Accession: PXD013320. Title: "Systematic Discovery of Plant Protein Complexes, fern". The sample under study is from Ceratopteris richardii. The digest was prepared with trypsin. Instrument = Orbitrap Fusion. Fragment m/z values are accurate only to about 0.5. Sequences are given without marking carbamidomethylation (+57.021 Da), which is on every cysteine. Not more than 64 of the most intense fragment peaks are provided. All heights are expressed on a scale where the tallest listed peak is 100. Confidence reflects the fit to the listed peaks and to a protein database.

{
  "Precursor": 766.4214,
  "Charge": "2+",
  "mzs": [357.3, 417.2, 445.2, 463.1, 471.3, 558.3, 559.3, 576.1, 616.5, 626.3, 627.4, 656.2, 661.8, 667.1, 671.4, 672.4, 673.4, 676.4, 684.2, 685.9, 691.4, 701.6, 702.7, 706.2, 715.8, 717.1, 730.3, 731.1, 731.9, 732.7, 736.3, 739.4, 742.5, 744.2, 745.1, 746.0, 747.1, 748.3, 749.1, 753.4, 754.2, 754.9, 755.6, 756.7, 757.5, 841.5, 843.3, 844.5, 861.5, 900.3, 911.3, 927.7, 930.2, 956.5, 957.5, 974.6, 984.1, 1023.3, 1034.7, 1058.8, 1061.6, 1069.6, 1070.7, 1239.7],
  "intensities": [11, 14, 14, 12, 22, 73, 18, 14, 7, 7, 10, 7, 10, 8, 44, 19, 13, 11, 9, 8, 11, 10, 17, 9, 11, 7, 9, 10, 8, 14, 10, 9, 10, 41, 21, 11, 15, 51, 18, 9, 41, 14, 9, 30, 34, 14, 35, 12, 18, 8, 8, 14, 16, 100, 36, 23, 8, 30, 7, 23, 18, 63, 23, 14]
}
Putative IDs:
1. EYGLIDAVISNPLK 99%
Mods: none
Calculated mass: 1530.8294 Da
Matched intensity: 46%
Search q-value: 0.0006
Protein: ATP-dependent Clp protease proteolytic subunit (KP509_01G078500, A0A8T2VEE8)
Location: 273-286
Taxon: Ceratopteris richardii
Fragment assignments:
y9 956.5
y5 558.3
y10 1069.6
y6 671.4
y9 iso1 957.5
prec-H2O^2 757.5
b9 974.6
y10 iso1 1070.7
y4 471.3
y6 iso1 672.4
b10 1061.6
b8 861.5
y5 iso1 559.3
y8 841.5
y12 1239.7
b4-H2O 445.2
b4 463.1
y3 357.3
b6 691.4